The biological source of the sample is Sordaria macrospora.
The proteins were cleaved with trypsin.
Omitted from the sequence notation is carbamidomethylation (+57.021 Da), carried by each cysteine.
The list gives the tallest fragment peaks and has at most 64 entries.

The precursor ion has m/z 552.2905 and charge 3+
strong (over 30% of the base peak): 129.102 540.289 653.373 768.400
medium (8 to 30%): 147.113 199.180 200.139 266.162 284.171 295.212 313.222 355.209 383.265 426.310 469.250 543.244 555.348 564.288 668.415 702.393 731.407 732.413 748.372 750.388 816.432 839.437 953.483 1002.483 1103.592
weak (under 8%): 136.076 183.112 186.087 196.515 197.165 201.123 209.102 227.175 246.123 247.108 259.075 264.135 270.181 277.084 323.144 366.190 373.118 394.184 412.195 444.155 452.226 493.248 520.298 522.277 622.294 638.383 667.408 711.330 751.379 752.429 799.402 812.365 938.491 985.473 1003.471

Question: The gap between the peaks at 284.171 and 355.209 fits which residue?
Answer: A gap of 71.038 fits alanine (A), residue mass 71.037.

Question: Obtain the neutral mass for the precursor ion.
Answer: Neutral mass: 1653.850 Da; formula: (m/z − 1.00728) × 3.

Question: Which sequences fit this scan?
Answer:
* AKLLEM(+15.99)NADLANAHK, high

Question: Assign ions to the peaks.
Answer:
129.102: y1-18
768.400: y7
540.289: y5
653.373: y6
200.139: b2
1002.483: b9
469.250: y4
816.432: b7
284.171: y2
953.483: y9
839.437: y8
266.162: y2-18
355.209: y3
313.222: b3
702.393: b6
199.180: int(LL-28)
295.212: b3-18
426.310: b4
555.348: b5
147.113: y1
750.388: y7-18
452.226: y4-17
227.175: int(LL)
394.184: int(ANAH)
259.075: int(EM(+15.99)-18)
638.383: b6-64
183.112: b2-17
277.084: int(EM(+15.99))
938.491: b9-64
186.087: int(NA)
209.102: int(AH)
799.402: b7-17
752.429: b7-64
751.379: y7-17
323.144: int(NAH)
985.473: b9-17

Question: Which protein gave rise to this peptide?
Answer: Ubiquitin carboxyl-terminal hydrolase (SMACR_00977, A0A8S8ZP99), residues 152 to 166.

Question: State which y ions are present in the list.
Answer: y1, y2, y3, y4, y5, y6, y7, y8 and y9.

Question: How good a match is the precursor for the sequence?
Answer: m/z (calc) = 552.2909; error = -0.7 ppm.